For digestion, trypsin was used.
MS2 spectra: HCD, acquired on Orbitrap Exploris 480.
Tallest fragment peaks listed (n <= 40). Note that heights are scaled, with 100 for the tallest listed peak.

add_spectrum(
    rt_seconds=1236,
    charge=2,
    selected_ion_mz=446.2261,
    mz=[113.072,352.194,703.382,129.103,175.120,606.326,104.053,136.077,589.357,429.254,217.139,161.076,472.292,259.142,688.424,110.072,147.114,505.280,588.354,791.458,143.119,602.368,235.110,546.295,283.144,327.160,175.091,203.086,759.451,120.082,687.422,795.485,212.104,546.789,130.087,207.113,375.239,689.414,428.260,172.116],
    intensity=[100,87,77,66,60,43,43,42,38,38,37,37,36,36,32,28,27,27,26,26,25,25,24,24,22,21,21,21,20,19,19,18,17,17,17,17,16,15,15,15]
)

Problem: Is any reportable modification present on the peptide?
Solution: No, there is none to report.

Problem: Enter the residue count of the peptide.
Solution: The peptide is 8 residues long.

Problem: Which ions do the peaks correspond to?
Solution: [(147.114, "y(1) +K"), (505.280, "y(4) +TAW"), (606.326, "y(5) +T"), (703.382, "y(6) +P"), (352.194, "y(6)(2+)"), (129.103, "y(1)-H2O"), (130.087, "y(1)-NH3"), (161.076, "a(2)"), (104.053, "imm(M)")]

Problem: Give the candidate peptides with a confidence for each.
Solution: GMPTTAWK
Estimated probability: 0.98

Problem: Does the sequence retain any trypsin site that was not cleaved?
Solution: It has none.

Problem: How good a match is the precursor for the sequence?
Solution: With a calculated m/z of 446.2233, the error comes to +6.3 ppm.

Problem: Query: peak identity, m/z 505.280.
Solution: m/z 505.280 represents y(4), namely the last 4 residues (TAWK), charge 1+.

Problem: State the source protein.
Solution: Initiator Rep protein WH1 domain-containing protein (C3Y92_20640, A0A4P6HQV0, Solidesulfovibrio carbinolicus), residues 147 to 154.